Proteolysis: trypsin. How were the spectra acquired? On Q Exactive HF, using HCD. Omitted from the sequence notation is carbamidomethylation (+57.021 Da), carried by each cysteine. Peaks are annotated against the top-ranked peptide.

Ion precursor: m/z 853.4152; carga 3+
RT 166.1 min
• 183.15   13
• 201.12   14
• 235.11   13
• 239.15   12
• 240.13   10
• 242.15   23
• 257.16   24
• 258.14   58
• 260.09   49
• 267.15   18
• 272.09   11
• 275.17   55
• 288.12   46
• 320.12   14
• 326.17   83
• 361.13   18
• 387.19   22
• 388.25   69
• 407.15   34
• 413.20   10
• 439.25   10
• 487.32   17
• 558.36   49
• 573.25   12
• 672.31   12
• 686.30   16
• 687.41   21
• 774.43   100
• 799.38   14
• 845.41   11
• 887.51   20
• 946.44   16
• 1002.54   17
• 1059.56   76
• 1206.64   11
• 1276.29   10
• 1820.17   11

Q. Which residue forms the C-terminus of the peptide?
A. Lysine, i.e. K.

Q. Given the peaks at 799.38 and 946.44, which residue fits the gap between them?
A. The interval measures 147.06 and matches phenylalanine (F), residue mass 147.07.

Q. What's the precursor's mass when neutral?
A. The calculation (m/z − 1.00728) × 3 returns 2557.224 Da.

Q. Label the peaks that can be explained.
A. 275.17 = y2 +QK; 388.25 = y3 +I; 487.32 = y4 +V; 558.36 = y5 +A; 687.41 = y6 +E; 774.43 = y7 +S; 887.51 = y8 +L; 1002.54 = y9 +D; 1059.56 = y10 +G; 1206.64 = y11 +F; 361.13 = b4; 686.30 = b7 +PID; 799.38 = b8 +L; 946.44 = b9 +F; 257.16 = y2-H2O; 258.14 = y2-NH3; 201.12 = int(LS); 235.11 = int(FS); 242.15 = int(IQ); 260.09 = int(SGD); 288.12 = int(SEA); 320.12 = int(GDF); 326.17 = int(PID); 387.19 = int(SEAV); 407.15 = int(FSGD); 413.20 = int(DSPI); 439.25 = int(PIDL)

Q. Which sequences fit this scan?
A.
* ASDSPIDLFSGDFFGDLSEAVIQK (very strong, 99%)

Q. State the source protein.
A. Guanine deaminase (GDA, A0ABI7ZYE6), residues 404 to 427.